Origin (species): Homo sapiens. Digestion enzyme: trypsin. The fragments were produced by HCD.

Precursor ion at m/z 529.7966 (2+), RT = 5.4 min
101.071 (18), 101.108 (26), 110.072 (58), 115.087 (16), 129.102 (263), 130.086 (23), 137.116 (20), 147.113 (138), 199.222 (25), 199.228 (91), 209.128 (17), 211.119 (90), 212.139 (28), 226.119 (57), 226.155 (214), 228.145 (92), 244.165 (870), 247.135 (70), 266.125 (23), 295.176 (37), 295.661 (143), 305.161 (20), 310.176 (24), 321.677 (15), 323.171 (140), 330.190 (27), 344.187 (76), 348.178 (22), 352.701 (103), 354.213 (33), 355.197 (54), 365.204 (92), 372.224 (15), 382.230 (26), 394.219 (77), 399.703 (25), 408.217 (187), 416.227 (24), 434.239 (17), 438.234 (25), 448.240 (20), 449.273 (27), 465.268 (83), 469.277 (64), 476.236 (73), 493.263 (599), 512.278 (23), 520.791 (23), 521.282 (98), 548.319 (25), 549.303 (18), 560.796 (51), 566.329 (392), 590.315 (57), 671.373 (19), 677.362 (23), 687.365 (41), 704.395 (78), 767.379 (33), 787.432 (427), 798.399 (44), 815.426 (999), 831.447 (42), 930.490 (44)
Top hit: ARHQPPQPK, probability 99%
Modified residues: none
Intensity explained: 87%
Backbone bonds with an ion: 7 of 8
Source protein: Polyadenylate-binding protein-interacting protein 1 (PAIP1, Q9H074)
Protein's organism: Homo sapiens
Fragment ions:
  101.071 immonium Q
  101.108 immonium K
  110.072 immonium H
  129.102 y1-H2O
  130.086 y1-NH3
  147.113 y1
  211.119 b2-NH3
  226.119 internal-QP
  226.155 y2-H2O
  228.145 b2
  244.165 y2
  247.135 b4++
  266.125 internal-HQ
  295.661 b5++
  323.171 internal-QPP
  344.187 b6++
  348.178 b3-NH3
  354.213 y3-H2O
  355.197 y3-NH3
  365.204 b3
  372.224 y3
  399.703 b7-NH3++
  408.217 b7++
  416.227 y7++
  465.268 a4
  469.277 y4
  476.236 b4-NH3
  493.263 b4
  520.791 precursor-H2O++
  521.282 precursor-NH3++
  549.303 y5-NH3
  566.329 y5
  590.315 b5
  677.362 y6-NH3
  687.365 b6
  787.432 a7
  798.399 b7-NH3
  815.426 b7
  831.447 y7